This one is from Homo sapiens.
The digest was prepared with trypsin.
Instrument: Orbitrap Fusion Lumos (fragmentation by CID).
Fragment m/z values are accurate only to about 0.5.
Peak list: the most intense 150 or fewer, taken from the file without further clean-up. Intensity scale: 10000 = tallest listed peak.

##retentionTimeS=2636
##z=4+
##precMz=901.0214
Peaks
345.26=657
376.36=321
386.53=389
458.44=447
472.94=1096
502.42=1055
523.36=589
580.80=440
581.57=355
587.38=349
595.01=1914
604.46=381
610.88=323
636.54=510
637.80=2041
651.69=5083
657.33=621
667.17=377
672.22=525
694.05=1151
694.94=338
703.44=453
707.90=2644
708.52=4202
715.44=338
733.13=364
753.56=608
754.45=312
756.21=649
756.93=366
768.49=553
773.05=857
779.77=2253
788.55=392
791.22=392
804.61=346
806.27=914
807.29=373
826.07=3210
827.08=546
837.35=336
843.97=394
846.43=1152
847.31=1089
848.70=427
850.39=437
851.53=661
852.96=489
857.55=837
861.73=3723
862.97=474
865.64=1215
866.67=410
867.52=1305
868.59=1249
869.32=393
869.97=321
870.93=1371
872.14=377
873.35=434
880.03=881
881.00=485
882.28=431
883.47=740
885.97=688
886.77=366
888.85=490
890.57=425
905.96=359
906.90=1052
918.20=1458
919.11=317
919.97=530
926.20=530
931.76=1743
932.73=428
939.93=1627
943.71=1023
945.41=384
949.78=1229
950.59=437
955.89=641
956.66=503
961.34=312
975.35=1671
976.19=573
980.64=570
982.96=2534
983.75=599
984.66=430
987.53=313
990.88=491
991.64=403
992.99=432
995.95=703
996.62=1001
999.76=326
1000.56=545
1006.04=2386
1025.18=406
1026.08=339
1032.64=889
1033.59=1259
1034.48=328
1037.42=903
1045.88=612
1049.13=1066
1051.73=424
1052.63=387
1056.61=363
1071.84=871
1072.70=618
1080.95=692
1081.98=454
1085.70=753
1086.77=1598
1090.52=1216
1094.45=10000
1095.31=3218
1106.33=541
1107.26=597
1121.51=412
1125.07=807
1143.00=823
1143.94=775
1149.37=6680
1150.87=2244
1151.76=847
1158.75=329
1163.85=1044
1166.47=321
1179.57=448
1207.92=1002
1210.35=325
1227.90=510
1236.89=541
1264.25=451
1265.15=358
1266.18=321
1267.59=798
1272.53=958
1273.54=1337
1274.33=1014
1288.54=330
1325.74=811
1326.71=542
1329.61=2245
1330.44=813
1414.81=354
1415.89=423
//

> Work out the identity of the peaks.
345.26 b1+, 472.94 b4++, 587.38 b3+, 595.01 b6++ or y11++, 651.69 b7++, 707.90 b8++, 806.27 b10++, 846.43 y16++, 857.55 y8-NH3+ or b19+++, 931.76 y18++, 975.35 y9+, 976.19 y9+ iso1, 1032.64 y10+, 1037.42 b14++, 1071.84 b15-H2O++, 1094.45 y21++, 1150.87 y22++, 1325.74 y13-NH3+, 1326.71 y13-NH3+ iso1, 1329.61 y25++, 1414.81 b8+

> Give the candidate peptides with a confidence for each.
* [TMT6plex]-DLEK[TMT6plex]PFLLPVEAVYSVPGRGTVVTGTLER, probability 0.99